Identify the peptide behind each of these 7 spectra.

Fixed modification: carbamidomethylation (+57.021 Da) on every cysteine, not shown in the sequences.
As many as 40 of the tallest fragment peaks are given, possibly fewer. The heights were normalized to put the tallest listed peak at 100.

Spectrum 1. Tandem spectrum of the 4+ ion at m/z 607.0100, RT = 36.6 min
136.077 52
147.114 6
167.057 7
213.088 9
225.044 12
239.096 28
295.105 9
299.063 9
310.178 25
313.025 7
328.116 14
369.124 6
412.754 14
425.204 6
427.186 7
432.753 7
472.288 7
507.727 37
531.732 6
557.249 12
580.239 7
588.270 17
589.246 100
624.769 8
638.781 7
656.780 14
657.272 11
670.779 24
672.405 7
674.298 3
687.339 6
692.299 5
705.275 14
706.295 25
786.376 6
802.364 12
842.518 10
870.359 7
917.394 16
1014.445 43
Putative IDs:
1. KRDQEEEM[Oxidation]DYAPDDVYDYK | 0.90
Chemical formula: C103H149N25O41S
Calculated mass: 2424.0064 Da
Bonds covered: 12 of 18
Peak labels: 136.077 is Y immonium | 147.114 is y1 | 213.088 is PD internal | 310.178 is y2 | 328.116 is PDD internal | 425.204 is y3 | 427.186 is PDDV internal | 507.727 is y8(2+) | 531.732 is b8(2+) | 580.239 is b14(3+) | 588.270 is y4 | 589.246 is b9(2+) | 670.779 is b10(2+) | 687.339 is y5 | 705.275 is PDDVYD internal | 706.295 is b11(2+) | 786.376 is b6 | 802.364 is y6 | 917.394 is y7 | 1014.445 is y8

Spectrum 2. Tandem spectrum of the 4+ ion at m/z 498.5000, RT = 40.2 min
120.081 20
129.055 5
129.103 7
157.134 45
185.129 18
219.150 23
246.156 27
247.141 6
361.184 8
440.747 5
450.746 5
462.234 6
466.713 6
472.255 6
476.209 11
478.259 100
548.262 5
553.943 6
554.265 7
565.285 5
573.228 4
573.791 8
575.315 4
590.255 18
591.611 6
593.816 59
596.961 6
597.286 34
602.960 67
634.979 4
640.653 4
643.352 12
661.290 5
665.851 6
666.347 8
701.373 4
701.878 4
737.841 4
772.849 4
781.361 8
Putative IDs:
1. ALFGKEADKLEQANDDAR | 0.99
Chemical formula: C84H135N25O31
Calculated mass: 1989.9756 Da
Bonds covered: 9 of 17
Peak labels: 120.081 is F immonium | 157.134 is a2 | 185.129 is b2 | 246.156 is y2 | 361.184 is y3 | 462.234 is FGKE internal | 476.209 is y4 | 553.943 is y15(3+) | 573.228 is y5-NH3 | 590.255 is y5 | 602.960 is y16(3+) | 640.653 is y17(3+) | 661.290 is y6 | 665.851 is b12(2+) | 666.347 is b12(2+)+i | 701.373 is b13(2+) | 701.878 is b13(2+)+i | 737.841 is y13(2+)

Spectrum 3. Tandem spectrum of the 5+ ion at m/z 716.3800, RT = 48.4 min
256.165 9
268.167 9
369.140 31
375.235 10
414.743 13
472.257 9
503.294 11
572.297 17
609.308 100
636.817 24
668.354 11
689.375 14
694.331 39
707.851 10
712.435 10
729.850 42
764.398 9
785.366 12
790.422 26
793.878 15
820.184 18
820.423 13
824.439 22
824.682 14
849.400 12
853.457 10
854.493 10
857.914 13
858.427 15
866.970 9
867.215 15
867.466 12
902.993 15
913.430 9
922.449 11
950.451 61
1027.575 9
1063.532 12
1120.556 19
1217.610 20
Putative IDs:
1. [Carbamyl]-AGLNSLEAVKRKIQALQQQADEAEDRAQGLQR | 0.90
Chemical formula: C148H253N51O52
Calculated mass: 3576.8721 Da
Bonds covered: 8 of 31
Peak labels: 414.743 is y7(2+) | 472.257 is y8(2+) | 572.297 is y10(2+) | 636.817 is y11(2+) | 694.331 is y12(2+) | 729.850 is y13(2+) | 785.366 is y14-NH3(2+) | 793.878 is y14(2+) | 849.400 is y15-NH3(2+) | 857.914 is y15(2+) | 913.430 is y16-NH3(2+)

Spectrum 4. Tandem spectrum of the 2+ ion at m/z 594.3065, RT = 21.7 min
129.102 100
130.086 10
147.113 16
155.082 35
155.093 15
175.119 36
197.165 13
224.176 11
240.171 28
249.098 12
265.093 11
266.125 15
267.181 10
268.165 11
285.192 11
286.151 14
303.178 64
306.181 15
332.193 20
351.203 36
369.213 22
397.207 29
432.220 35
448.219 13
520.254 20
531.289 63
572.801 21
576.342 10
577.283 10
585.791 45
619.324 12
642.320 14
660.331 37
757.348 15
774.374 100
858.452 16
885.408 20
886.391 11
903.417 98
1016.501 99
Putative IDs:
1. [Carbamyl]-KLENEVEQR | 0.99
Chemical formula: C48H82N16O19
Calculated mass: 1186.5942 Da
Bonds covered: 8 of 8
Peak labels: 175.119 is y1 | 267.181 is b2-H2O | 268.165 is b2-NH3 | 285.192 is b2 | 286.151 is y2-NH3 | 303.178 is y2 | 397.207 is b3-NH3 | 432.220 is y3 | 531.289 is y4 | 585.791 is precursor-NH3(2+) | 642.320 is y5-H2O | 660.331 is y5 | 757.348 is y6-NH3 | 774.374 is y6 | 885.408 is y7-H2O | 886.391 is y7-NH3 | 903.417 is y7 | 1016.501 is y8

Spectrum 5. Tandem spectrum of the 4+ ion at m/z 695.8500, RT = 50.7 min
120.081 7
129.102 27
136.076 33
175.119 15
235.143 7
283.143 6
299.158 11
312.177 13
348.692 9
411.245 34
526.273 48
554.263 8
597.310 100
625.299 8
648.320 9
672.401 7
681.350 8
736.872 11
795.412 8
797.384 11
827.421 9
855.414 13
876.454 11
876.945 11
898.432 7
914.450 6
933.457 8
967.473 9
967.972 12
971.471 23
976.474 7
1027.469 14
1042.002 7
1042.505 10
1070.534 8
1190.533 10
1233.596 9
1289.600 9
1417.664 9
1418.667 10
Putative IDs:
1. [Carbamyl]-KKFPEDGSAPYGARYVGSMVADVHR | 0.90
Chemical formula: C122H186N36O37S
Calculated mass: 2779.3500 Da
Bonds covered: 11 of 24
Peak labels: 120.081 is F immonium | 136.076 is Y immonium | 175.119 is y1 | 299.158 is y5(2+) | 312.177 is y2 | 348.692 is y6(2+) | 411.245 is y3 | 526.273 is y4 | 597.310 is y5 | 827.421 is y7 | 914.450 is y8 | 971.471 is y9 | 1070.534 is y10 | 1233.596 is y11

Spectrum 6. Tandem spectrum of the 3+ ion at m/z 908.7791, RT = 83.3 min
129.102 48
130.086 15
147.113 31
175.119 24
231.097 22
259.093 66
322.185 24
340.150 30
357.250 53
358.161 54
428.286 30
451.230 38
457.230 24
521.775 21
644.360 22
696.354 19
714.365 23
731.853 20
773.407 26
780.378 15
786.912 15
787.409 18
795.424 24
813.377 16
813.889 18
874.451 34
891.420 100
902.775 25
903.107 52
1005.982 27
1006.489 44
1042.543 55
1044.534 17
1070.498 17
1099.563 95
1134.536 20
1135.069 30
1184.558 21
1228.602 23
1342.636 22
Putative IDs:
1. EEVVKEPKDEAQNEGPATESEAPLK | 0.99
Chemical formula: C115H186N30O46
Calculated mass: 2723.3137 Da
Bonds covered: 15 of 24
Peak labels: 129.102 is y1-H2O | 130.086 is y1-NH3 | 147.113 is y1 | 231.097 is a2 | 259.093 is b2 | 340.150 is b3-H2O | 357.250 is y3 | 358.161 is b3 | 428.286 is y4 | 457.230 is b4 | 521.775 is y10(2+) | 644.360 is y6 | 696.354 is b6-H2O | 714.365 is b6 | 773.407 is y7 | 813.377 is b14(2+) | 874.451 is y8 | 902.775 is precursor-H2O(3+) | 903.107 is precursor-NH3(3+) | 1005.982 is y19(2+) | 1006.489 is y19(2+)+i | 1042.543 is y10 | 1070.498 is y20(2+) | 1099.563 is y11 | 1184.558 is b22(2+) | 1228.602 is y12 | 1342.636 is y13

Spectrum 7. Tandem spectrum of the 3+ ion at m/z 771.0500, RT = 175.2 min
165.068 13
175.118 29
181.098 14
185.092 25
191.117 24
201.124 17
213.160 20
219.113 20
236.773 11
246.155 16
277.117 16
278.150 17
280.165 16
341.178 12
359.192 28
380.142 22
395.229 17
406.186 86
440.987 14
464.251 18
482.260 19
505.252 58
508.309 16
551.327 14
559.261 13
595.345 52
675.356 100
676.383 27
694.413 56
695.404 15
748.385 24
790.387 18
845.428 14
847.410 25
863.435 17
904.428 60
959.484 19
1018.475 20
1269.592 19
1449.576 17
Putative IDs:
1. SPPTVLVICGPGNNGGDGLVCAR via the M+1 peak | 0.90
Chemical formula: C96H160N30O32S2
Calculated mass: 2309.1256 Da
Bonds covered: 13 of 22
Peak labels: 175.118 is y1 | 185.092 is b2 | 201.124 is TV internal | 213.160 is VL internal | 246.155 is y2 | 395.229 is PPTV internal | 406.186 is y3 | 464.251 is b5-H2O | 482.260 is b5 | 505.252 is y4 | 508.309 is PPTVL internal | 595.345 is b6 | 675.356 is y6 | 694.413 is b7 | 790.387 is y7 | 847.410 is y8 | 904.428 is y9 | 1018.475 is y10

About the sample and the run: Organism of origin: Homo sapiens. Digest: trypsin. Ion dissociation was performed by HCD.